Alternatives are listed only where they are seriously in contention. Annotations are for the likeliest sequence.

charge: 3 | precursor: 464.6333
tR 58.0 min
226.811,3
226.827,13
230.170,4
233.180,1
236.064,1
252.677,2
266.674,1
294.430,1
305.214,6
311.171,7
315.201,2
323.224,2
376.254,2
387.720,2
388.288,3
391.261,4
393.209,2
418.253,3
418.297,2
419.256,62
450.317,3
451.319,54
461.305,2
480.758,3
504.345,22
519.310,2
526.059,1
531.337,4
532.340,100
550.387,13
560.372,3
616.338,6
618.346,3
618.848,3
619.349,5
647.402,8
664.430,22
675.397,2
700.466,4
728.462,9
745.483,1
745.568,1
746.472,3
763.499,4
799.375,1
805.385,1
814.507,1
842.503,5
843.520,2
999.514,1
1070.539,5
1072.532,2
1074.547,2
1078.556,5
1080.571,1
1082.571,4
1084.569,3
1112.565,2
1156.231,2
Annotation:
mz,ion
305.214,tag ion
311.171,internal PVN
391.261,a1
419.256,b1
451.319,y1
504.345,a2
532.340,b2
550.387,y2
647.402,y3-NH3
664.430,y3
700.466,a4
728.462,b4
745.483,y4-H2O
746.472,y4-NH3
763.499,y4
814.507,a5
842.503,b5
843.520,y5-NH3
Proposed peptide: [TMTpro]-NIPVNVK[TMTpro], high, 99%
Modifications: a TMTpro tag on the N-terminus and a TMTpro tag on K7
Formula: C51[13C]14H112N12[15N]4O16
Error: -0.9 ppm
Cleavages seen: 6 of 6
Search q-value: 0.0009
Protein: Uncharacterized protein (Bd0641, Q6MQ44)
Organism: Bdellovibrio bacteriovorus

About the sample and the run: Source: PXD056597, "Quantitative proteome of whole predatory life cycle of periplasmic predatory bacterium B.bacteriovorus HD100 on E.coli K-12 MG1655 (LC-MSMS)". Sample source (organism): Bdellovibrio bacteriovorus HD100. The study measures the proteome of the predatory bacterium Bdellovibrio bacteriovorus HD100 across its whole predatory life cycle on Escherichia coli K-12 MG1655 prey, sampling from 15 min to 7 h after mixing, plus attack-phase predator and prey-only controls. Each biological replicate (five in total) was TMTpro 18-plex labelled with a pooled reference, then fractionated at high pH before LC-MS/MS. The sample: strain: HD100 and K-12 MG1655; material: cell pellet; genotype: wild type; medium: Ca/HEPES buffer. The peptides result from digestion with trypsin. The data come from Orbitrap Fusion Lumos.